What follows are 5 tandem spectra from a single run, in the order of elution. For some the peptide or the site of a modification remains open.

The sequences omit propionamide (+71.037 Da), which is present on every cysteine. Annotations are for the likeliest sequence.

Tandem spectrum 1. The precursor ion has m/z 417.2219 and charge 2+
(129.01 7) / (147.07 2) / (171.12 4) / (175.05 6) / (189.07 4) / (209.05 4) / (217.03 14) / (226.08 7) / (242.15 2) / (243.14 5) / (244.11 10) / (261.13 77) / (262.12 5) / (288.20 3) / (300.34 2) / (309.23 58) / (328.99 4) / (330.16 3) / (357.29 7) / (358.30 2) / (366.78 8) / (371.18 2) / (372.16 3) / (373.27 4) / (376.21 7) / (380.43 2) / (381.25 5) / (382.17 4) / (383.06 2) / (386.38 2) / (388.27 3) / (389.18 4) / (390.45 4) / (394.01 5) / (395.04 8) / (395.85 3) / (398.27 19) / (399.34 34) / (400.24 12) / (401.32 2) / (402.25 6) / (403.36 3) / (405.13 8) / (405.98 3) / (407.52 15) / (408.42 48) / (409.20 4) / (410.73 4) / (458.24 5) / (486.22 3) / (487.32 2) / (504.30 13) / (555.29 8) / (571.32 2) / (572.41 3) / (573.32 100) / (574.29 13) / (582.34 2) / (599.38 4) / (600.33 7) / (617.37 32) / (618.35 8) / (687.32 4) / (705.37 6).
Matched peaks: 147.07 [y_1 +K], 261.13 [y_2 +N], 376.21 [y_3 +D], 504.30 [y_4 +K], 617.37 [y_5 +I], 309.23 [y_5++], 366.78 [y_6++ +D], 217.03 [b_2 +TD], 458.24 [b_4 +IK], 573.32 [b_5 +D], 687.32 [b_6 +N], 243.14 [y_2-H2O], 244.11 [y_2-NH3], 599.38 [y_5-H2O], 600.33 [y_5-NH3], 555.29 [b_5-H2O], 189.07 [a_2], 408.42 [precursor-H2O++], 574.29 [b_5 13C], 618.35 [y_5 13C]
Candidate: TDIKDNK, 0.95
Calculated mass: 832.4290 Da
Error: +0.2 ppm
Organism: Clostridioides difficile
Observed mass: 832.429 Da
Order not fixed by the main ion series: none

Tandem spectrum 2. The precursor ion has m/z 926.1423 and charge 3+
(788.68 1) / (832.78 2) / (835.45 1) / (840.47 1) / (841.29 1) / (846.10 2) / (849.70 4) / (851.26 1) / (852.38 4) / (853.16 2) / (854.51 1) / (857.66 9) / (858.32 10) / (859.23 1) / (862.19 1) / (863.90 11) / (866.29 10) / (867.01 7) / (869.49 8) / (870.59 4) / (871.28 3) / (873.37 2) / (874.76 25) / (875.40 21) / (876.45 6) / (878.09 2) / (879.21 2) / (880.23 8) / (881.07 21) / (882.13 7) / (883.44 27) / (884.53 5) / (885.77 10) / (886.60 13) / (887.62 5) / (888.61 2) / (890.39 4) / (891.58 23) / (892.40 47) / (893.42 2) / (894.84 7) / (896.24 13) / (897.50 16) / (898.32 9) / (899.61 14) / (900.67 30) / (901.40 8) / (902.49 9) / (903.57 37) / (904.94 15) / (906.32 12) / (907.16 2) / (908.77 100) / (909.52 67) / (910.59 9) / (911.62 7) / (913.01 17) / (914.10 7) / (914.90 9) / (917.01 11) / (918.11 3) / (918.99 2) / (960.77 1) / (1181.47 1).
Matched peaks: no assignments
Candidate: not identified
Observed mass: 2775.405 Da

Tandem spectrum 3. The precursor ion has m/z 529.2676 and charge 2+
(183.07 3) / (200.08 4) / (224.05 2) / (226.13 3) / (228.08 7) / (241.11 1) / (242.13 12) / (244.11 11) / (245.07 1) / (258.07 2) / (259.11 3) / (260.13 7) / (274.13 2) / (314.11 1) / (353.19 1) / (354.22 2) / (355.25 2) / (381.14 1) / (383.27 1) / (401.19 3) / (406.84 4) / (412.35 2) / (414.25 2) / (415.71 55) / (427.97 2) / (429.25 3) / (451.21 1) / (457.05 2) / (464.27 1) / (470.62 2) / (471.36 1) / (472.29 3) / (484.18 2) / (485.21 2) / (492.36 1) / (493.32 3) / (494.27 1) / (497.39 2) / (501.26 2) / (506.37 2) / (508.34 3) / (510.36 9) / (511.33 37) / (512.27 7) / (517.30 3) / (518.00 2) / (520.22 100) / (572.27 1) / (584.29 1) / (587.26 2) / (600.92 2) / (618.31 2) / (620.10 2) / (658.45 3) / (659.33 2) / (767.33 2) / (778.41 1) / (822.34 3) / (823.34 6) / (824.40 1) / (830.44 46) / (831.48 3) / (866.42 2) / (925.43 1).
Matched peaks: no assignments
Candidate: no confident match
Observed mass: 1056.521 Da

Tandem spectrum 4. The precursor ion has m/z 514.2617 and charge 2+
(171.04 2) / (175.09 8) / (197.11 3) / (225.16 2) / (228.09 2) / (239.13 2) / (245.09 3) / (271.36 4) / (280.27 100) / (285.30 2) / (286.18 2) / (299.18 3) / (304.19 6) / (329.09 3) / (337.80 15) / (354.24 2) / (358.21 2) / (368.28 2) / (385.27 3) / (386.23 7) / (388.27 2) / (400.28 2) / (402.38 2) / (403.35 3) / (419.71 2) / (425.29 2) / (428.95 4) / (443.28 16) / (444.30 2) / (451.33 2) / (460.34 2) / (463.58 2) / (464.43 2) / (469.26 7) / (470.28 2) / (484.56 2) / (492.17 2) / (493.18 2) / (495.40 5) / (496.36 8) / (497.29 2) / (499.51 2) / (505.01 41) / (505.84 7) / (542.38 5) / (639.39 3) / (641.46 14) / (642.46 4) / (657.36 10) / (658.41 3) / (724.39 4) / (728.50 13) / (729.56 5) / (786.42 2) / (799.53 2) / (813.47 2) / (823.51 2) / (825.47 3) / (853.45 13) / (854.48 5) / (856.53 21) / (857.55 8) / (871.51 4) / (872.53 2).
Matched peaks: 175.09 [y_1 +R], 304.19 [y_2 +E], 460.34 [y_3 +R], 280.27 [y_4++ +V], 337.80 [y_5++ +D], 225.16 [b_2 +[Gln->pyro-Glu]-QL], 354.24 [b_3 +E], 469.26 [b_4 +D], 724.39 [b_6 +VR], 853.45 [b_7 +E], 443.28 [y_3-NH3], 542.38 [y_4-NH3], 657.36 [y_5-NH3], 197.11 [a_2], 825.47 [a_7], 505.01 [precursor-H2O++], 444.30 [y_3-NH3 13C], 470.28 [b_4 13C], 658.41 [y_5-NH3 13C], 854.48 [b_7 13C]
Candidate: [Gln->pyro-Glu]-QLEDVRER, 0.90
Calculated mass: 1026.5094 Da
Error: -0.6 ppm
Organism: Clostridioides difficile
Observed mass: 1026.509 Da
Order not fixed by the main ion series: Q1-L2

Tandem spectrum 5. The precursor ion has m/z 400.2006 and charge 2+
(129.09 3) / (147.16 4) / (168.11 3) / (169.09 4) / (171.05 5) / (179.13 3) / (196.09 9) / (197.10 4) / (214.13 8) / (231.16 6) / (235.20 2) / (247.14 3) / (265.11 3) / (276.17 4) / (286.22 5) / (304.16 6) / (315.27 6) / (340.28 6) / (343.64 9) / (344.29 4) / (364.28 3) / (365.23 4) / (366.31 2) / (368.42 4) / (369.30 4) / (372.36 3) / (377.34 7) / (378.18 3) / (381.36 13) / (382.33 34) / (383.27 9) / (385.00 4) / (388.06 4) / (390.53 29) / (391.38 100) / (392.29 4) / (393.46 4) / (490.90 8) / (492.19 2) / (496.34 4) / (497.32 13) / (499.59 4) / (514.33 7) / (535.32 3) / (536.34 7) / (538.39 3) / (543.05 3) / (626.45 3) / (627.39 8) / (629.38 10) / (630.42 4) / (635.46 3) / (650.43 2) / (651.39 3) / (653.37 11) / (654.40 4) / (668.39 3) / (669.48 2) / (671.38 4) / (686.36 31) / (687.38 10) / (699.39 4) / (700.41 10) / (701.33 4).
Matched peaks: no assignments
Candidate: no confident match
Observed mass: 798.387 Da

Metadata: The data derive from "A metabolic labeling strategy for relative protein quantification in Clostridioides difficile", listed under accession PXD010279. The sample was sourced from Clostridioides difficile 630. Cytosolic protein from sonicated cells, 14N sample mixed 1:1 with 15N heavy standard, SDS-PAGE with 10 gel slices, in-gel trypsin digestion, iRT peptides; nanoLC C18 80 min gradient, LTQ Orbitrap Velos Pro, top-20 DDA. The proteins were cleaved with trypsin. Instrument: LTQ Orbitrap Velos; fragmentation: CID. Fragments were measured at unit resolution, so match them within 0.5 m/z.